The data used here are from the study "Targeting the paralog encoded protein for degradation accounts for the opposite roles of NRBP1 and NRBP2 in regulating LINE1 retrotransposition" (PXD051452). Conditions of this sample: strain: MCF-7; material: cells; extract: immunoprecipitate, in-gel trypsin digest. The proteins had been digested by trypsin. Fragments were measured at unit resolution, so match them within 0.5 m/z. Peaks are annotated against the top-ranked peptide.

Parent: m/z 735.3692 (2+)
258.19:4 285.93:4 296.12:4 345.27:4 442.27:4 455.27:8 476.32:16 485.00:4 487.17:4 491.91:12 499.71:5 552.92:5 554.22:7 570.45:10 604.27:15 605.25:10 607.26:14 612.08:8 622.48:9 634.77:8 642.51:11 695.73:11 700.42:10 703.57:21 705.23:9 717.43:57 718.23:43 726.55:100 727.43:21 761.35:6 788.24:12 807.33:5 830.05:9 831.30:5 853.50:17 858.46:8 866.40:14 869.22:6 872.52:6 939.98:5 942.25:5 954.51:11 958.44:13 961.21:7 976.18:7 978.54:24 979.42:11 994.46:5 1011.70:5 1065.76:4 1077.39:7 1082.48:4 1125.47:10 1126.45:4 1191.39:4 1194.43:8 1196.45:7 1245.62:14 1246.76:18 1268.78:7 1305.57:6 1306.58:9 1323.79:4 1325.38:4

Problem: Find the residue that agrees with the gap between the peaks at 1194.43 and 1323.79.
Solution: The spacing of 129.36 matches glutamate (E), whose residue mass is 129.04.

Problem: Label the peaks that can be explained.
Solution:
- y4, 476.32
- y5 +Q, 604.27
- y6 +L, 717.43
- y7 +A, 788.24
- y8 +W(kyn), 978.54
- y9 +M(ox), 1125.47
- y10 +A, 1196.45
- y11^2+ +A, 634.77
- b4, 345.27
- b8, 866.40
- b9 +Q, 994.46
- b11 +TV, 1194.43
- b12 +E, 1323.79
- y2-H2O, 258.19
- y6-NH3, 700.42
- b10-H2O, 1077.39
- b12-H2O, 1305.57
- b12-NH3, 1306.58
- precursor-H2O^2+, 726.55
- y8 isotope, 979.42
- y9 isotope, 1126.45

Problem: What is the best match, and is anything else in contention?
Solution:
#1 TTAAM(ox)W(kyn)ALQTVEK	0.90

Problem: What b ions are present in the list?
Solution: b4, b8, b9, b11 and b12.

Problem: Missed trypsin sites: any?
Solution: No missed sites.